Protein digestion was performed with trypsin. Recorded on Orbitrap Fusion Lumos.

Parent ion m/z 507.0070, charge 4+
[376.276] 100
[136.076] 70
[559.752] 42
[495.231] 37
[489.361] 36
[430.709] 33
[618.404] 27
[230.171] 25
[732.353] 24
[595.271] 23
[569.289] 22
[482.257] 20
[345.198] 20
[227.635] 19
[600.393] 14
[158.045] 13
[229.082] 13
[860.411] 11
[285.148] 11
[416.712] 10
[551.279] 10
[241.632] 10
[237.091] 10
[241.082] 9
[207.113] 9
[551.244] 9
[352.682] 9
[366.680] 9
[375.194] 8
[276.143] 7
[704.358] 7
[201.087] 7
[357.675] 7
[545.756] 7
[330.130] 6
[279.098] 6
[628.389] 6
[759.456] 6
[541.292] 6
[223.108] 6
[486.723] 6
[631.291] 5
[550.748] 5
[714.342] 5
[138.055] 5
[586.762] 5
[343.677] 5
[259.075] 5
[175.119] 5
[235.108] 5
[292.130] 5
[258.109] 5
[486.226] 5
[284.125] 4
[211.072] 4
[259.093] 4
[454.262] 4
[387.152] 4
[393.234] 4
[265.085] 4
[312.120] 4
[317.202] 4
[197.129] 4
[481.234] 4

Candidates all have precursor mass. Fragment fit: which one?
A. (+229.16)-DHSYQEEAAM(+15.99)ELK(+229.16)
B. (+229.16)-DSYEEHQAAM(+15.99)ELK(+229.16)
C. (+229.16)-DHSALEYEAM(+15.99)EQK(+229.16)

(+229.16)-DHSYQEEAAM(+15.99)ELK(+229.16), choice A. Matched ions (b and y): 16 for A, 7 for B and 6 for C.

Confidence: 99%
Annotated peaks:
376.276 y1
489.361 y2
618.404 y3
454.262 y6^2+
345.198 b1
482.257 b2
241.632 b2^2+
569.289 b3
285.148 b3^2+
732.353 b4
366.680 b4^2+
860.411 b5
430.709 b5^2+
495.231 b6^2+
559.752 b7^2+
595.271 b8^2+
600.393 y3-18
551.279 b3-18
276.143 b3-18^2+
714.342 b4-18
357.675 b4-18^2+
486.226 b6-18^2+
486.723 b6-17^2+
550.748 b7-18^2+
551.244 b7-17^2+
586.762 b8-17^2+
317.202 a1
541.292 a3
704.358 a4
201.087 int. EA
241.082 int. EE-18
258.109 int. QE
259.093 int. EE
292.130 int. YQ
312.120 int. EEA-18
330.130 int. EEA
387.152 int. QEE
136.076 Y immonium
230.171 cleaved tag